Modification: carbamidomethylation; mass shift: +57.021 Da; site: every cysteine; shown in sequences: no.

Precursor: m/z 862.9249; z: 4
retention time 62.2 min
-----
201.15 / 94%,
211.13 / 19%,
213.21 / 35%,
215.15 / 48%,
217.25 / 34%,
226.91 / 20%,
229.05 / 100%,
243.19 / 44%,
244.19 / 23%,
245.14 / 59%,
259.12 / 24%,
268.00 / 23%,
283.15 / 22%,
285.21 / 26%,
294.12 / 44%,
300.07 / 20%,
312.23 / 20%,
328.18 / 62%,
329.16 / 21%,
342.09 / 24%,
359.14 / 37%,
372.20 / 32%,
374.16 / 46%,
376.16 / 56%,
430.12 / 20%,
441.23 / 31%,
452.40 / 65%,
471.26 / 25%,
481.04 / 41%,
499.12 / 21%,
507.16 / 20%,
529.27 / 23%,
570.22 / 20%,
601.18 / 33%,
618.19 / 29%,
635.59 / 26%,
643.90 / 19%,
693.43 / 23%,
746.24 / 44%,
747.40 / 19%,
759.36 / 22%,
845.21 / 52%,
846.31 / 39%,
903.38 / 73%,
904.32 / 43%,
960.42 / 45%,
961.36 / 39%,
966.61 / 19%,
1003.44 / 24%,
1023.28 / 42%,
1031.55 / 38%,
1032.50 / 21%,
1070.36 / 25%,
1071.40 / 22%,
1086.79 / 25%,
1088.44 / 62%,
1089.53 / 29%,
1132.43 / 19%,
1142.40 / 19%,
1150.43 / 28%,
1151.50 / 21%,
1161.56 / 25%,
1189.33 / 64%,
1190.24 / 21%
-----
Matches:
* KAEGIFIDEM(ox)PVAPIYFYTDTWVQDENLK: 0.90
Modifications: oxidation on M10
Precursor error: +3.5 ppm
Intensity explained: 16%
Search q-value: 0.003
Organism: Bacillus subtilis
Neutral mass: 3447.670 Da
Residues the ladder does not order: K1-I5, F6-I7, D8-E9, M10-D20, D25-E26, N27-K29
Identified fragments: 374.16: y3; 618.19: y5; 746.24: y6; 845.21: y7; 1031.55: y8; 1132.43: y9; 499.12: b5; 759.36: b7; 1003.44: b9; 471.26: a5; 747.40: y6 isotope; 1032.50: y8 isotope

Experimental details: The sample was prepared from Bacillus subtilis subsp. subtilis NCIB 3610 = ATCC 6051 = DSM 10. Experimental condition: strain: NCIB 3610; material: pellicle biofilm cells; time: 28 h. Protease for the digest: trypsin. MS2 fragmentation method: HCD. Fragments were measured at unit resolution, so match them within 0.5 m/z.